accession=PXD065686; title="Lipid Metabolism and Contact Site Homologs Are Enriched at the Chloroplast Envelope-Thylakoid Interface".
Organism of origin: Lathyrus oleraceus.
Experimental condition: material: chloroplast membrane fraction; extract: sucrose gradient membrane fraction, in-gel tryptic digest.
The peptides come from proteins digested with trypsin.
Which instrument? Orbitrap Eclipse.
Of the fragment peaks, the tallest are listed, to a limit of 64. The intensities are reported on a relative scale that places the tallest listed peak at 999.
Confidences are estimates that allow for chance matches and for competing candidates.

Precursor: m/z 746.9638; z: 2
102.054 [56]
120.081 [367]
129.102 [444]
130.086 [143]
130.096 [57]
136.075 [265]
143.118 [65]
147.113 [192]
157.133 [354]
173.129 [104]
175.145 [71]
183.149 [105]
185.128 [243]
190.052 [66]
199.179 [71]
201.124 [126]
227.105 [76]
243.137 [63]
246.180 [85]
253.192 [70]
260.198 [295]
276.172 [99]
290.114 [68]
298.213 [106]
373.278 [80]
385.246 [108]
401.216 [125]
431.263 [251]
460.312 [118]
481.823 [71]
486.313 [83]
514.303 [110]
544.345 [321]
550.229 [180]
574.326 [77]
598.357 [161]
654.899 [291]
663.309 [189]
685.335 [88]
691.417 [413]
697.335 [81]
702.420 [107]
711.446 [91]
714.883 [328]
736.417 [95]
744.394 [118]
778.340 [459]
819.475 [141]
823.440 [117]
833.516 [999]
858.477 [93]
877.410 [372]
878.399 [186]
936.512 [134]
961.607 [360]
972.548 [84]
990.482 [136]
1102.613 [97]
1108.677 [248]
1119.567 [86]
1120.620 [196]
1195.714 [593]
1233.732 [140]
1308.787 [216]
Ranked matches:
- ALISFKPLYSILK (secure, 99%)
Modifications: none
Theoretical neutral mass: 1491.9065 Da
Mass error: +4.4 ppm
Explained intensity: 56%
Order taken from the database: P7-Y9
Fragment assignments:
833.516: y7
1195.714: y10
129.102: y1-H2O
120.081: imm F
961.607: y8
157.133: a2
260.198: y2
654.899: y11^2+
136.075: imm Y
1108.677: y9
185.128: b2
1308.787: y11
1120.620: b10
147.113: y1
598.357: y10^2+
130.086: y1-NH3
1233.732: b11
201.124: internal IS
460.312: y4
514.303: b5-H2O
385.246: b4
298.213: b3
173.129: internal IS-CO
276.172: internal FK
1102.613: b10-H2O
711.446: y12^2+
373.278: y3
574.326: internal PLYSI